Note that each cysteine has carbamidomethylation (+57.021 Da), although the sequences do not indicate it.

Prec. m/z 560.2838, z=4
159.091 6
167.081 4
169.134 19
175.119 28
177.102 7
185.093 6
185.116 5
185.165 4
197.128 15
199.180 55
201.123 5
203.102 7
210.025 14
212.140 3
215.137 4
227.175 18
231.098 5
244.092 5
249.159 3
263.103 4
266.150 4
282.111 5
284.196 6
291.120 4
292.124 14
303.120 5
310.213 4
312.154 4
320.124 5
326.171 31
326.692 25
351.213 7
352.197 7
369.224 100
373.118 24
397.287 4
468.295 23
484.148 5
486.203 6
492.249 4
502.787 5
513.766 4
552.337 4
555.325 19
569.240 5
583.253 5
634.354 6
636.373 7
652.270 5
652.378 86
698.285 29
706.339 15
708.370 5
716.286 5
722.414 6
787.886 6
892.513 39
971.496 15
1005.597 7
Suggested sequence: LLPVEPCDLTEGFDPSVPPR
P(correct): 90%
Elemental formula: C100H156N24O32S
Calculated monoisotopic mass: 2237.1038 Da
Mass error: +1.0 ppm
Matched intensity: 74%
Cleavages seen: 8 of 19
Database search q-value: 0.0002
From protein: Gem-associated protein 2 (GEMIN2, O14893)
Residues whose order the peaks leave open: P3-E5, P6-E11, G12-D14
Fragment ions:
ion	m/z
y3	369.224
y6	652.378
a2	199.180
PVE internal	326.171
PVEPCD internal	698.285
y1	175.119
y6++	326.692
PCD internal	373.118
y4	468.295
PV-CO internal	169.134
y5	555.325
b2	227.175
y13-H2O++	706.339
PV internal	197.128
y9	971.496
y3-NH3	352.197
y3-H2O	351.213
TE-CO internal	203.102
PS internal	185.093
VEPC internal	486.203
TE internal	231.098
GFD internal	320.124
y3++	185.116
PVEPC internal	583.253
b5	552.337
FD internal	263.103
PS-H2O internal	167.081
LT internal	215.137
LPV internal	310.213

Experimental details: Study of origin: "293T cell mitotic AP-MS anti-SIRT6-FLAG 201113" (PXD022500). The specimen is from Homo sapiens. Experimental condition: strain: HEK293T; material: cells; treatment: paclitaxel (mitotic arrest); time: mitosis; medium: DMEM with 10% fetal bovine serum; extract: anti-FLAG immunoprecipitation, in-gel digest. Digested with trypsin. Instrument and fragmentation method: Q Exactive HF, HCD.